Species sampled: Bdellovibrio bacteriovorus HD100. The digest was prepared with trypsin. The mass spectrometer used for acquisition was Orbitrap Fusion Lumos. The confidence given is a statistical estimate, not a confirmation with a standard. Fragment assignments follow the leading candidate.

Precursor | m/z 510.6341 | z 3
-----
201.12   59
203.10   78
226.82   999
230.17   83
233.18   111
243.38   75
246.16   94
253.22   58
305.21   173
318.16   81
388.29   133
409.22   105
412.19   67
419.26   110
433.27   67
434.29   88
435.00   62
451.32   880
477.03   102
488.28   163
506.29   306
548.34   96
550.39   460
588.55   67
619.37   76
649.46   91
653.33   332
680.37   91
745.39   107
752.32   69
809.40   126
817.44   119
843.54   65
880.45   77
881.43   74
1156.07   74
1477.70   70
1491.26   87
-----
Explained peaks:
mz,ion
305.21,tag ion
419.26,b1+
434.29,y1-NH3+
451.32,y1+
488.28,b2-H2O+
506.29,b2+
550.39,y2+
649.46,y3+
653.33,b3+
817.44,b5-CH4SO+
881.43,b5+
Assignment: (tmtpro)-NSM(ox)LDVVK(tmtpro)
How sure: 99%
Matched intensity: 47%
Bond coverage: 6 of 7
Species: Bdellovibrio bacteriovorus